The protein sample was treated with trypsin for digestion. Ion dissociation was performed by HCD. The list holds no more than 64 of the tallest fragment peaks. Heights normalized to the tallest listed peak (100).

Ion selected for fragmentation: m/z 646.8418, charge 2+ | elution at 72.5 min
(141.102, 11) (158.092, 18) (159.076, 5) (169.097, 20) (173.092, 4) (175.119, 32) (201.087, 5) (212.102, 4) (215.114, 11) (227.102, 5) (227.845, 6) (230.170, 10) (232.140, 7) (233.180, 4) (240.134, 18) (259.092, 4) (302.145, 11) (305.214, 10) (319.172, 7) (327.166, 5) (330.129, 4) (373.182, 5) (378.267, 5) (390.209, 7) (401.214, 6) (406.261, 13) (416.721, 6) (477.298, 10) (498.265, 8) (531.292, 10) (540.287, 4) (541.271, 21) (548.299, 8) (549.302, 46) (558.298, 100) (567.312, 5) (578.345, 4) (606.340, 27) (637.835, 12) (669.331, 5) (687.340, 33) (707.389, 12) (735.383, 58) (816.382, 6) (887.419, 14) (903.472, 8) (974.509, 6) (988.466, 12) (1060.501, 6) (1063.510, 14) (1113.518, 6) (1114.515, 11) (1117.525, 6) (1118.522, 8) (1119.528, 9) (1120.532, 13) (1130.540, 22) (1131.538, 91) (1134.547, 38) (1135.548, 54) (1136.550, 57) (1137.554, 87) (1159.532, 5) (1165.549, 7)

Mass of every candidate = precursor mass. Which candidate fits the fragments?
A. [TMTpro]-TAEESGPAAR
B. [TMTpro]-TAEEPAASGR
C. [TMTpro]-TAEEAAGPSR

Choice B, [TMTpro]-TAEEPAASGR.

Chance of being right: 99%
Peak annotations:
mz,ion
158.092,y1-17
175.119,y1
215.114,y2-17
232.140,y2
240.134,int(PAA)
302.145,y3-17
305.214,tag ion
319.172,y3
327.166,int(PAAS)
330.129,int(AEE)
373.182,y4-17
378.267,a1
390.209,y4
406.261,b1
477.298,b2
540.287,y6-18
541.271,y6-17
558.298,y6
578.345,a3
606.340,b3
637.835,precursor-18^2
669.331,y7-18
687.340,y7
707.389,a4
735.383,b4
816.382,y8
887.419,y9
903.472,b6
974.509,b7